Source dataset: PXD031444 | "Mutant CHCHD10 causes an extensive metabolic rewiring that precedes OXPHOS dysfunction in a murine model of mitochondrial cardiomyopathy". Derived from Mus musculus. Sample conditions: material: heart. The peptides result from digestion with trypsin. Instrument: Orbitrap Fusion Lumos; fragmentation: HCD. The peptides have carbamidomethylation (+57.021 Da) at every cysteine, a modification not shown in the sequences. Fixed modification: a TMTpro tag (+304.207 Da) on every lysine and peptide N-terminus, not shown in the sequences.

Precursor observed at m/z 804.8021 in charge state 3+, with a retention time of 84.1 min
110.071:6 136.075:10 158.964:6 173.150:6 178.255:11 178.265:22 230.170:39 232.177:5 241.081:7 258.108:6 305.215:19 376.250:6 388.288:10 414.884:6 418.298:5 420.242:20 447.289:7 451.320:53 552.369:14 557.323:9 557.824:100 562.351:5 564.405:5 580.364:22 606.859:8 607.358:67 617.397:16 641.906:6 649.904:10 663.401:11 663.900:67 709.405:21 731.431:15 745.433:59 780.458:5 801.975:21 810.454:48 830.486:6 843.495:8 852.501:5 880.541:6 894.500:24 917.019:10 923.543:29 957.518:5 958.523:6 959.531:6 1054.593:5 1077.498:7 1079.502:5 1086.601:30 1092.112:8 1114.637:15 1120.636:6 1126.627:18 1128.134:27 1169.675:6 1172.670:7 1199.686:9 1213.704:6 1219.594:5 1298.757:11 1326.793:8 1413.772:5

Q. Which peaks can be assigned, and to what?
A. 136.075 = imm. Y | 305.215 = intact tag | 420.242 = b1 | 451.320 = y1 | 557.824 = b4^2 | 562.351 = y2-18 | 580.364 = y2 | 607.358 = b5^2 | 663.900 = b6^2 | 709.405 = y3 | 745.433 = b7^2 | 801.975 = b8^2 | 810.454 = y4 | 843.495 = b9-18^2 | 852.501 = b9^2 | 917.019 = b10^2 | 923.543 = y5 | 1086.601 = y6 | 1114.637 = b4 | 1199.686 = y7 | 1213.704 = b5 | 1298.757 = y8 | 1326.793 = b6 | 1413.772 = y9

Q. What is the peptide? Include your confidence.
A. DFKDVIYLTEEK
Chance of being right: 99%
Could also be: -

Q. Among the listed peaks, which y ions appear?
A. y1, y2, y3, y4, y5, y6, y7, y8 and y9.

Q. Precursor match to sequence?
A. Calculation gives m/z 804.7996, hence an error of +3.1 ppm.